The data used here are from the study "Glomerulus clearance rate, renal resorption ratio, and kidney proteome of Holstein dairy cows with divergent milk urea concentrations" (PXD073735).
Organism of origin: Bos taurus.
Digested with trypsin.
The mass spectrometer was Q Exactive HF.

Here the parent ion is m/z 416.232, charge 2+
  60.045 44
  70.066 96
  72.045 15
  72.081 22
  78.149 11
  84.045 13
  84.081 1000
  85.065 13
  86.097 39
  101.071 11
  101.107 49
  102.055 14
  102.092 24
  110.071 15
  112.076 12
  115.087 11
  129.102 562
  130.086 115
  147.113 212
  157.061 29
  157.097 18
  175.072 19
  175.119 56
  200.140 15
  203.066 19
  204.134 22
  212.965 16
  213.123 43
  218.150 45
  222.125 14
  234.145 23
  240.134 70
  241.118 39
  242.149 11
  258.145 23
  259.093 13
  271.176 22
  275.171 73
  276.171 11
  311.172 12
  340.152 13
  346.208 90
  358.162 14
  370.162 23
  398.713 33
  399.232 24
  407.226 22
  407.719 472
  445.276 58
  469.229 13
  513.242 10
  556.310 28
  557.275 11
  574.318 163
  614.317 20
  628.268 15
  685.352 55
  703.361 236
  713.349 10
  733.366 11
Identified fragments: 72.081 -> imm. V, 84.045 -> imm. E-H2O, 84.081 -> imm. K-NH3, 101.107 -> a1+, 102.055 -> imm. E, 129.102 -> y1-H2O+, 130.086 -> y1-NH3+, 147.113 -> y1+, 200.140 -> y2-H2O+, 218.150 -> y2+, 240.134 -> b2-H2O+, 241.118 -> b2-NH3+, 258.145 -> b2+, 259.093 -> int. EE, 275.171 -> y3+, 340.152 -> int. EEV-H2O, 346.208 -> y4+, 358.162 -> int. EEV, 370.162 -> b3-NH3+, 407.226 -> precursor-H2O++, 407.719 -> precursor-NH3++, 445.276 -> y5+, 469.229 -> b4-NH3+, 556.310 -> y6-H2O+, 574.318 -> y6+, 614.317 -> b6+, 685.352 -> b7+, 703.361 -> y7+
Sequences that fit: {"KEEVAGAK": "99%"}
Elemental formula: C35H62N10O13; Matched intensity: 83%; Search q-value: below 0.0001; Taxon: Bos taurus; Residues the ladder does not order: none